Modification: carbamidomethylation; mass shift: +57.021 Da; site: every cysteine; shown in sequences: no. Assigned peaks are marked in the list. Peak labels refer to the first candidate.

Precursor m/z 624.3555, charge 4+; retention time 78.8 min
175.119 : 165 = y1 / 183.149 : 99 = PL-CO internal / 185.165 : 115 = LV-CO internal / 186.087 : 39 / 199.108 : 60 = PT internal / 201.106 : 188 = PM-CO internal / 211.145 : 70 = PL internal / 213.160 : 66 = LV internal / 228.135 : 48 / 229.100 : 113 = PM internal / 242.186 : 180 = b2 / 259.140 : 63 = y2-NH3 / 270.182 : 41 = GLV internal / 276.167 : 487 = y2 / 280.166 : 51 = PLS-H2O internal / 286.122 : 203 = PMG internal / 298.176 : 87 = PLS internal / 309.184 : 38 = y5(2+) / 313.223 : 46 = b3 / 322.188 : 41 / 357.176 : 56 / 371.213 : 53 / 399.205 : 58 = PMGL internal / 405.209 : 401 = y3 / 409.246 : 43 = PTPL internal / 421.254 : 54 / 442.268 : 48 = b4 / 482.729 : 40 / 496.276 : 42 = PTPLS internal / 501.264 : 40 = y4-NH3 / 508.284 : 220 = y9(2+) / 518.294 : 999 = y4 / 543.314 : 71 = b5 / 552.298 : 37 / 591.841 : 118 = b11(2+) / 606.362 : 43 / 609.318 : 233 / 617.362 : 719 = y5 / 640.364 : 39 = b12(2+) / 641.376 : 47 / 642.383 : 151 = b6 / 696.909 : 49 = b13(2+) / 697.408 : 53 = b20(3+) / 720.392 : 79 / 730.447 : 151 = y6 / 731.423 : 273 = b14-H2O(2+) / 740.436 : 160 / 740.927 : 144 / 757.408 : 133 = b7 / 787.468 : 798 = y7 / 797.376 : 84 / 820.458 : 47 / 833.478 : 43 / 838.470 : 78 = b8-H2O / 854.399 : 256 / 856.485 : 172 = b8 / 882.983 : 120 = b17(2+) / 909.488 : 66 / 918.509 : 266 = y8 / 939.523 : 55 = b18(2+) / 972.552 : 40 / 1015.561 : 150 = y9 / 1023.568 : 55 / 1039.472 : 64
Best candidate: LKAETVDVKPTPLSPMGLVLETR - very high
Modifications: none
Formula: C111H192N28O34S
Error: +2.1 ppm
Matched intensity: 81%
Backbone bonds with an ion: 19 of 22
Protein match: Methyltransferase, RsmB/NOP family (MXAN_2578, Q1D976)
Location: 219-241
Organism: Myxococcus xanthus
Stretches of unproven order: L1-K2, K9-T11

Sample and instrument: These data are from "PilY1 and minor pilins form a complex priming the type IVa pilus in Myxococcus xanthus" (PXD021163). Source species: Myxococcus xanthus DK 1622. Experimental condition: strain: DK1622 derivative. enzyme=trypsin. The instrument was Q Exactive.